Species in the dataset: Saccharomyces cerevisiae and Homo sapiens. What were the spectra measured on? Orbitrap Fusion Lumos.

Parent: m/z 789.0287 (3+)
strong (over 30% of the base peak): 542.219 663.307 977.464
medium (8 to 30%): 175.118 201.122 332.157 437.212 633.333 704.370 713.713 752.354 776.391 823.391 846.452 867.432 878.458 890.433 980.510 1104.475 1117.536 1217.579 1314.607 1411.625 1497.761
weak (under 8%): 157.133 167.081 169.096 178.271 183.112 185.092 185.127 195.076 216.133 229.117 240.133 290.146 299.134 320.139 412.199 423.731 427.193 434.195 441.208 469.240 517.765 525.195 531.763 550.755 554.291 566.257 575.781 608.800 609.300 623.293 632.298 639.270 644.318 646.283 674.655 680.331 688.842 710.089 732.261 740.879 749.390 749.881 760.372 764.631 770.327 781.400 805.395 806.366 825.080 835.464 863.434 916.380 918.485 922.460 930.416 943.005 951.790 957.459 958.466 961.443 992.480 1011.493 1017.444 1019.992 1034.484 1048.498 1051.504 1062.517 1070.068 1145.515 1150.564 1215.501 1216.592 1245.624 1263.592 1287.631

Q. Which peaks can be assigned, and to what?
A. 663.307 (y5), 542.219 (internal PSNQD), 977.464 (y8), 890.433 (y7), 201.122 (a2), 776.391 (y6), 332.157 (y5 2+), 175.118 (y1), 1217.579 (y11-H3PO4 M+1), 1497.761 (y14-H3PO4), 437.212 (y3), 1051.504 (b10), 1215.501 (y10), 1048.498 (y9), 1287.631 (y12-H3PO4), 749.390 (y14-H3PO4 2+), 229.117 (b2), 1216.592 (y11-H3PO4), 1019.992 (y19-H3PO4 2+), 566.257 (y4), 299.134 (internal PSN), 639.270 (internal PSNQDP), 157.133 (internal LA-CO), 427.193 (internal PSNQ), 609.300 (y11-H3PO4 2+ M+1), 1150.564 (b11), 185.127 (internal LA), 646.283 (y5-NH3), 1034.484 (b10-NH3), 608.800 (y11-H3PO4 2+), 749.881 (y14-H3PO4 2+ M+1), 167.081 (internal PS-H2O), 185.092 (internal PS), 644.318 (y12-H3PO4 2+), 290.146 (y2), 770.327 (b7)

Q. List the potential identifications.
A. EVPSNQDPLAVS(+79.97)ASNLPEFDR
Chance of being right: 99%

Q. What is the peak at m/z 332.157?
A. m/z 332.157 is assigned as y5 2+, that is, the last 5 residues (PEFDR), charge 2+.

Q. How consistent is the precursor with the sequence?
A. Calculation gives m/z 789.0284, hence an error of +0.3 ppm.

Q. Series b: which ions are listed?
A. b2, b7, b10 and b11.